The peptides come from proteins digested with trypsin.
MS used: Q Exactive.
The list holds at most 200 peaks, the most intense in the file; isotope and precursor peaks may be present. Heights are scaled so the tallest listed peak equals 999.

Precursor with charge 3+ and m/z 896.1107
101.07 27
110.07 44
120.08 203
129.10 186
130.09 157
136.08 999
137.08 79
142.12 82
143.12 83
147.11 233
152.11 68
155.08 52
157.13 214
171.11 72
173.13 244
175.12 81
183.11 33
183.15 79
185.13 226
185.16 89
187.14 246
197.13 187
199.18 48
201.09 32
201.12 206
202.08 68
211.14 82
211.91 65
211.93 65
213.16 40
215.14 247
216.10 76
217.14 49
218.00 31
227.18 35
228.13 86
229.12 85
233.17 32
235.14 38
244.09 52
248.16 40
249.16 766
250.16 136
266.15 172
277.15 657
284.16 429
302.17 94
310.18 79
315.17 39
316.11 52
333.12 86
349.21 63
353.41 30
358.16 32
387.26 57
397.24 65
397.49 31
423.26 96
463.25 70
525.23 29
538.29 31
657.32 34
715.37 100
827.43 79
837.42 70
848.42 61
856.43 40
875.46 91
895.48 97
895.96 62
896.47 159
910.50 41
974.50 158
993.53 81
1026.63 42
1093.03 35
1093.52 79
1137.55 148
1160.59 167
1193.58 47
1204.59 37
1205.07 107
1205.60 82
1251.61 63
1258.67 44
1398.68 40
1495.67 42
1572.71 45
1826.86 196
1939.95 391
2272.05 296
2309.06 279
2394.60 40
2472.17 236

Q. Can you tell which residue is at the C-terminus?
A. It is lysine (K).

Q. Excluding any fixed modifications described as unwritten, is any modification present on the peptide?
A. No, none.

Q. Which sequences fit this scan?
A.
1. LTSLSNMIDEALTDERYSAINTTK | confident, 99%

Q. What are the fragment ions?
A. 136.08 Y immonium, 284.16 b3-H2O+, 1939.95 y17+, 2272.05 y20+, 215.14 b2+, 187.14 a2+, 2472.17 y22+, 147.11 y1+, 1826.86 y16+, 197.13 b2-H2O+, 129.10 y1-H2O+, 130.09 y1-NH3+, 302.17 b3+, 333.12 internal-SNM, 137.08 Y immonium isotope, 463.25 y4+, 397.24 b4-H2O+, 349.21 y3+, 316.11 internal-DEA, 856.43 y15++, 1398.68 y12+, 248.16 y2+, 315.17 internal-LSN, 1093.03 y19++